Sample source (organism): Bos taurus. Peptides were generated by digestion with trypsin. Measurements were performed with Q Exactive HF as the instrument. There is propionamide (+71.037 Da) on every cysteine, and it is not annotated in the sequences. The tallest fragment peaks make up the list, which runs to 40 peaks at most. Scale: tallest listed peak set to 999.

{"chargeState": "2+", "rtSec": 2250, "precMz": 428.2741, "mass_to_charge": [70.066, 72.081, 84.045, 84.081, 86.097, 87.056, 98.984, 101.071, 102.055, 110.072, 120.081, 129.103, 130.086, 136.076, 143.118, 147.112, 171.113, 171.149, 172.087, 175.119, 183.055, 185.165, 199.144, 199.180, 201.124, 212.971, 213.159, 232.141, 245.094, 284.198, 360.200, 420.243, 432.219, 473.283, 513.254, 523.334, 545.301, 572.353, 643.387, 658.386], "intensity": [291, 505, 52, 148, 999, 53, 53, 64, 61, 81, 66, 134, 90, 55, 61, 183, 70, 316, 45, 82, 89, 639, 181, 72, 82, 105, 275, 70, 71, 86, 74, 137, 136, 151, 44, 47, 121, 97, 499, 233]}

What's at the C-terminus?
R (arginine).

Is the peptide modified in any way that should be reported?
No, none.

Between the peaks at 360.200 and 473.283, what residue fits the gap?
That is a gap of 113.083, so it matches leucine or isoleucine (L/I) (residue mass 113.084).

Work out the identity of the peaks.
m/z 175.119: y1
m/z 232.141: y2
m/z 360.200: y3
m/z 473.283: y4
m/z 572.353: y5
m/z 643.387: y6
m/z 213.159: b2
m/z 284.198: b3
m/z 185.165: a2
m/z 143.118: internal-VA-CO
m/z 171.113: internal-VA
m/z 72.081: imm V
m/z 84.045: imm Q-NH3
m/z 86.097: imm L/I
m/z 101.071: imm Q

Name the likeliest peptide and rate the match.
LVAVLQGR, very high, 99%

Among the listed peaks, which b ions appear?
b2 and b3.

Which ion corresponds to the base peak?
The identity of the m/z 86.097 peak is imm L/I: the immonium ion of leucine or isoleucine.